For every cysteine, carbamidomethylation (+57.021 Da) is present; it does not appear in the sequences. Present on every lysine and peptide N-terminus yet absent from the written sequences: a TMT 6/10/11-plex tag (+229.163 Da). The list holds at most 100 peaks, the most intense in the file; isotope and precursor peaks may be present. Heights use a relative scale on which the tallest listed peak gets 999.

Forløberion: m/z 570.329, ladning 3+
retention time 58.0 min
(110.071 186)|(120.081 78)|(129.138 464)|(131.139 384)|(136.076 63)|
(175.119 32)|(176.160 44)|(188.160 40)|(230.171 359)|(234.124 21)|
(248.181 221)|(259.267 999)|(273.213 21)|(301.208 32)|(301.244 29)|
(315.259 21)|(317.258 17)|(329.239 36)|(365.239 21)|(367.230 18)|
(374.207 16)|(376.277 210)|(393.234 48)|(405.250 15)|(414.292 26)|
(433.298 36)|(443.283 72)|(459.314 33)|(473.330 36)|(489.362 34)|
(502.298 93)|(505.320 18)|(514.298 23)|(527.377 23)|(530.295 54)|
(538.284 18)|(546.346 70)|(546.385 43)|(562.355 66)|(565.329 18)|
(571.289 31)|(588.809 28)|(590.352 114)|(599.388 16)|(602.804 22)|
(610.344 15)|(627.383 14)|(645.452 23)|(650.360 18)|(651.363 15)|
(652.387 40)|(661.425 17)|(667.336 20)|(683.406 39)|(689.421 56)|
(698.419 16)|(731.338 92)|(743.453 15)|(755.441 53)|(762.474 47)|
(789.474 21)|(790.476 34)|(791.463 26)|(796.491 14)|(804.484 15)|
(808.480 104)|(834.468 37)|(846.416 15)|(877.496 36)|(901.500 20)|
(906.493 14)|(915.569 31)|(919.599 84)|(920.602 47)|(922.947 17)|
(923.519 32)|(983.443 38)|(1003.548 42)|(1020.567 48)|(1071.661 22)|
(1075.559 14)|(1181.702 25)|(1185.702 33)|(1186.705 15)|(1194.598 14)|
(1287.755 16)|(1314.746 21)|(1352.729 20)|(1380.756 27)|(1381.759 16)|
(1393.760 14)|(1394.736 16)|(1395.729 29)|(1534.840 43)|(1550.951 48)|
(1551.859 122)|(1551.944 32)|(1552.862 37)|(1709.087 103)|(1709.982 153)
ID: VNFVPDRFEK
Reliability: very high, 99%
Elemental formula: C74[13C]8H127N17[15N]2O20
Calculated monoisotopic mass: 1707.9714 Da
Matched intensity: 35%
From protein: Valine--tRNA ligase (valS, Q05873)
Precursor neutral mass: 1707.965 Da
Stretches of unproven order: none
Peak identities: 129.138 = reporter ion | 131.139 = reporter ion | 230.171 = whole tag | 376.277 = y1 | 590.352 = b3 | 120.081 = imm F | 443.283 = b2 | 562.355 = a3 | 689.421 = b4 | 1020.567 = y6 | 1003.548 = y6-NH3 | 652.387 = y3 | 329.239 = b1 | 790.476 = y4-H2O | 923.519 = y5 | 301.244 = a1 | 1380.756 = y9 | 791.463 = y4-NH3 | 901.500 = b6 | 505.320 = y2 | 661.425 = a4 | 1381.759 = y9 iso1 | 906.493 = y5-NH3

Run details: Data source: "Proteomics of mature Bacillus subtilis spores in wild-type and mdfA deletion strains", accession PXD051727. The material is from Bacillus subtilis PY79. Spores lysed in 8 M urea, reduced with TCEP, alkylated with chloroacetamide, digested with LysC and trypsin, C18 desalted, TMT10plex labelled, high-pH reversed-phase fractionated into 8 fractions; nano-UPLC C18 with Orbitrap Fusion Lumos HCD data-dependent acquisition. Sample conditions: strain: PY79; material: mature spores; extract: high pH reversed-phase peptide fraction; fraction: 6. Proteins were cut into peptides with trypsin.